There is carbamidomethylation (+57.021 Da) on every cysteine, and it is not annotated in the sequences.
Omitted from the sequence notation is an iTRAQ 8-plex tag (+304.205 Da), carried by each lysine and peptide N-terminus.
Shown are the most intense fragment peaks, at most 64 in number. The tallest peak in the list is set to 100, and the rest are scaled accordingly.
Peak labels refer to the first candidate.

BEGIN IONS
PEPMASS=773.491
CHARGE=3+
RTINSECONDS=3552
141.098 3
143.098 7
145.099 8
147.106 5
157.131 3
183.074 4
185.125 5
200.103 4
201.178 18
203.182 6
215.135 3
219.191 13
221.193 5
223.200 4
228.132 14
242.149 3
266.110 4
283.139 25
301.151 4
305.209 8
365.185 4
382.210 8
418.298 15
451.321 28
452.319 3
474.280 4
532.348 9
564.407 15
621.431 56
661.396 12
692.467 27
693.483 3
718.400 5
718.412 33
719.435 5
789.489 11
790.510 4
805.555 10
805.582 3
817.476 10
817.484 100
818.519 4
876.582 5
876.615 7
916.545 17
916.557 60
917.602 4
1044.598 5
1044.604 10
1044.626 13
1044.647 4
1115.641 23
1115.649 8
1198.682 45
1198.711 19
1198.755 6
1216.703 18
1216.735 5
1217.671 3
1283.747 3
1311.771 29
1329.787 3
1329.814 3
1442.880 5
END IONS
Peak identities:
451.321	y1
564.407	y2
621.431	y3
692.467	y4
805.555	y5
876.582	y6
418.298	b1
532.348	b2
661.396	b3
718.400	b4
817.476	b5
916.545	b6
1044.598	b7
1115.641	b8
1216.703	b9
1329.787	b10
1442.880	b11
1198.682	b9-H2O
1311.771	b10-H2O
789.489	a5
200.103	internal QA
301.151	internal QAT
Candidates: {"LNEGVVQATLLALAGLK": "99%"}
Modified residues: only the fixed ones
Chemical formula: C91[13C]14H184N26[15N]2O29
Calculated monoisotopic mass: 2317.4194 Da
Share of listed intensity explained: 44%
Cleavages seen: 16 of 16
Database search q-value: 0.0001

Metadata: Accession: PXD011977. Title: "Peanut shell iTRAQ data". Sample from Arachis hypogaea. Recorded for this sample: run type: fraction series; material: shell; extract: high-pH reversed-phase peptide fraction; itraq channels: mixed treatment conditions. Protein digestion was performed with trypsin. Data were collected on TripleTOF 5600.